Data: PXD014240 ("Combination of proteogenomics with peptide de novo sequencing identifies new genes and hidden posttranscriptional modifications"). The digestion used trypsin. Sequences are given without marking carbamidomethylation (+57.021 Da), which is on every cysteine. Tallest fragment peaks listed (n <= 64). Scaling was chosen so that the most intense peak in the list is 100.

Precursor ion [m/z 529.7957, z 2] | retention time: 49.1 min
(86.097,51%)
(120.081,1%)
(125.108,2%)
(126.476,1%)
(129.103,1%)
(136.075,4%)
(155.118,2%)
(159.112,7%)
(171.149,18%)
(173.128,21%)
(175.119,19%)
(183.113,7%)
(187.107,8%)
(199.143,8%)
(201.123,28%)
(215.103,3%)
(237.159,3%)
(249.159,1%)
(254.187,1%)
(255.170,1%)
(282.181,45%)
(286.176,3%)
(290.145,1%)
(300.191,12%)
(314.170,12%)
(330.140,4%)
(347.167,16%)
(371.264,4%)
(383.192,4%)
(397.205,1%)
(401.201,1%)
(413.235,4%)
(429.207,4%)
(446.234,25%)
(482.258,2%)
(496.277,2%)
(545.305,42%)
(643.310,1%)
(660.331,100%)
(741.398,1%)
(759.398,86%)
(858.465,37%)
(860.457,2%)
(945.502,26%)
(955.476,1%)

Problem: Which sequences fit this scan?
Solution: {"LSVVDVVGDR": 0.99}

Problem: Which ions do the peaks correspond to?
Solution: 175.119 (y1), 290.145 (y2), 347.167 (y3), 446.234 (y4), 545.305 (y5), 660.331 (y6), 759.398 (y7), 858.465 (y8), 945.502 (y9), 201.123 (b2), 300.191 (b3), 330.140 (y3-NH3), 429.207 (y4-NH3), 643.310 (y6-NH3), 183.113 (b2-H2O), 282.181 (b3-H2O), 496.277 (b5-H2O), 173.128 (a2), 159.112 (internal SV-CO), 171.149 (internal VV-CO), 187.107 (internal SV), 199.143 (internal VV), 215.103 (internal VD), 286.176 (internal SVV), 314.170 (internal VVD), 401.201 (internal SVVD), 86.097 (immonium L/I)

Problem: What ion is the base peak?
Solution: m/z 660.331: y6, the last 6 residues (DVVGDR), charge 1+.

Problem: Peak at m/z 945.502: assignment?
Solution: The ion y9 gives the peak at m/z 945.502; it corresponds to the last 9 residues (SVVDVVGDR), charge 1+.